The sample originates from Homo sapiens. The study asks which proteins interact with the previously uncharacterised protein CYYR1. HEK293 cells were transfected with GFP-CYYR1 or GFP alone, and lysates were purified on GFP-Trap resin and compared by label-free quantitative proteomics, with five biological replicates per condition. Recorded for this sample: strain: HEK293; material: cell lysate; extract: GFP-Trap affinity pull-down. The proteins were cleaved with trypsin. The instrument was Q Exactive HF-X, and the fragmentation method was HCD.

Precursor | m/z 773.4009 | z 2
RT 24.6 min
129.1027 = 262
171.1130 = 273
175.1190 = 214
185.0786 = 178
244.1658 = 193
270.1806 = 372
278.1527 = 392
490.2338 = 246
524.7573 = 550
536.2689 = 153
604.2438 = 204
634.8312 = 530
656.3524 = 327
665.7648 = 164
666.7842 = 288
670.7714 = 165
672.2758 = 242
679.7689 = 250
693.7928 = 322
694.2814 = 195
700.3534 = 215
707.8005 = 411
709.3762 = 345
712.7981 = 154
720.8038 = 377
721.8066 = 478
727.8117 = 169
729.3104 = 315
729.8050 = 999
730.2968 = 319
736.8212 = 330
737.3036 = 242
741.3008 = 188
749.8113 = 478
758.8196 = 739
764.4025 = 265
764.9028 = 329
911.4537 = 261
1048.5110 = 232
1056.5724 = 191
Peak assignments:
ion	m/z
y2	278.1527
y4	490.2338
y8	911.4537
y9	1048.5110
y9²⁺	524.7573
b2	171.1130
b3	270.1806
b10	1056.5724
b12²⁺	634.8312
b13²⁺	700.3534
y1-H2O	129.1027
precursor-H2O²⁺	764.4025
precursor-H2O²⁺ 13C	764.9028
Ranking:
1) GLVLDHGARHPDMK [very strong, 99%]
Monoisotopic mass: 1544.7882 Da
Matched intensity: 33%